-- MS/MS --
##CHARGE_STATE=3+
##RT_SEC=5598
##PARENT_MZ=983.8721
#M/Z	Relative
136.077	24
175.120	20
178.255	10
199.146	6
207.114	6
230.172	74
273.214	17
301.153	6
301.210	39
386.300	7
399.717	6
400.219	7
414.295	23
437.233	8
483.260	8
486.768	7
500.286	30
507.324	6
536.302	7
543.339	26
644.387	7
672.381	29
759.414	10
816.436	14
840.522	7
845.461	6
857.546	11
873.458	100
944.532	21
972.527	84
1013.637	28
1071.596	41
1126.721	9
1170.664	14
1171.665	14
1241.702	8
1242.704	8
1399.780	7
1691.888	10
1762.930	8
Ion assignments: none
Best hit: unknown
Neutral mass: 2948.594 Da

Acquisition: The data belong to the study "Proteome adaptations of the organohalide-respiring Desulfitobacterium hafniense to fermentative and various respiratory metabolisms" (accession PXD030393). The origin of the sample is Desulfitobacterium hafniense DCB-2. Desulfitobacterium hafniense strain DCB-2 was grown in six conditions (pyruvate fermentation and five respiratory combinations of electron donors: pyruvate, lactate, H2; and acceptors: fumarate, the organohalide 3-chloro-4-hydroxyphenylacetate) to identify proteins linked to each energy metabolism. Triplicate cultures (18 samples) were split over two TMT10plex sets with a pooled bridge channel, each set fractionated into 12 OFF-Gel fractions. Sample conditions: strain: DCB-2; material: cells; extract: OFF-Gel peptide fraction; fraction: 02. The sample was digested using trypsin. For these measurements the instrument was Orbitrap Fusion Lumos and fragmentation was done by HCD.